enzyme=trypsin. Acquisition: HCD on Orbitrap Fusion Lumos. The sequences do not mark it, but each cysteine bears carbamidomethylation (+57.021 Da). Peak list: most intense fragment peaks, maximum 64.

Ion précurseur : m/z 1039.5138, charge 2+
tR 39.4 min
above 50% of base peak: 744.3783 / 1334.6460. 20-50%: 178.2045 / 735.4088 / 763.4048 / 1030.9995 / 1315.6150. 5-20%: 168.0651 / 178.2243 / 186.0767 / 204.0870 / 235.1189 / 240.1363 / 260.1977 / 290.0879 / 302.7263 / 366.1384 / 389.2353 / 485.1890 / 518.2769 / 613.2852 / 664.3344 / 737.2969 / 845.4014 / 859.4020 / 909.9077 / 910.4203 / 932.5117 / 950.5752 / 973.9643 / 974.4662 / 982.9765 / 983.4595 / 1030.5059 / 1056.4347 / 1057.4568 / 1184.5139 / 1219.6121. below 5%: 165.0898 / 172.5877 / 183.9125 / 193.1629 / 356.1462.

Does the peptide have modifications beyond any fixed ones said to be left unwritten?
Negative.

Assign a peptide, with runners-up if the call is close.
RPCLHVPACKDPEEEKL [near certain]

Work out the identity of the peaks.
260.1977: y2 | 356.1462: internal PEE | 389.2353: y3 | 485.1890: internal PEEE | 518.2769: y4 | 613.2852: internal PEEEK | 664.3344: b5 | 735.4088: a6 | 744.3783: y6 | 763.4048: b6 | 845.4014: b14²⁺ | 859.4020: y7 | 909.9077: b15²⁺ | 973.9643: b16²⁺ | 974.4662: b16²⁺ M+1 | 1030.5059: parent-H2O²⁺ | 1030.9995: parent-NH3²⁺ | 1219.6121: b10 | 1315.6150: y11 | 1334.6460: b11